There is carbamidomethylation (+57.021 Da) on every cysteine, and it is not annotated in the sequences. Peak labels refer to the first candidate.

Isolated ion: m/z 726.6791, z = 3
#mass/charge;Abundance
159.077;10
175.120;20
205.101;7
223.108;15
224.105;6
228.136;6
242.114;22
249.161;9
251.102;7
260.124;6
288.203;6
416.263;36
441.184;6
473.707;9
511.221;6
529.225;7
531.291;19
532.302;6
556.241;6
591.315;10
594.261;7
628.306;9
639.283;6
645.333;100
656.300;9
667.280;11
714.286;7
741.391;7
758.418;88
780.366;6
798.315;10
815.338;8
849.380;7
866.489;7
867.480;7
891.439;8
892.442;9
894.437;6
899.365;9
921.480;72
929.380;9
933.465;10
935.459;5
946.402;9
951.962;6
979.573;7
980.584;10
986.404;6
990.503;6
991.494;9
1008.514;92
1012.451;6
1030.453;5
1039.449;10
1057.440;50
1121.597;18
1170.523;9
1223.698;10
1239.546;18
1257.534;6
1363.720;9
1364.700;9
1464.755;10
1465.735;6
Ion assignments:
175.120,y1
288.203,y2
416.263,y3
531.291,y4
645.333,y5
758.418,y6
921.480,y7
1008.514,y8
1121.597,y9
1464.755,y13
894.437,y16 2+
159.077,b2
260.124,b3
714.286,b7
815.338,b8
929.380,b10
1057.440,b11
529.225,b11 2+
1170.523,b12
628.306,y5-NH3
741.391,y6-NH3
990.503,y8-H2O
991.494,y8-NH3
242.114,b3-H2O
1239.546,b13-H2O
223.108,int SY-CO
228.136,int LN
251.102,int SY
Rank 1: ASTMADHTGGQLSYLNDQLR (prob. 99%)
Elemental formula: C90H144N28O33S
Cleavages seen: 15 of 19
Protein: Methyltransferase OMS1 (FUG_LOCUS669, A0A2H3G8S4)
Position in protein: 245-264
Taxon: Gibberella zeae
Neutral mass: 2177.015 Da
Order not shown by the fragments: A1-S2, A5-H7

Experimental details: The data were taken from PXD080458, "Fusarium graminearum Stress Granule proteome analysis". Source species: Fusarium graminearum. Protease for the digest: trypsin. MS used: Q Exactive.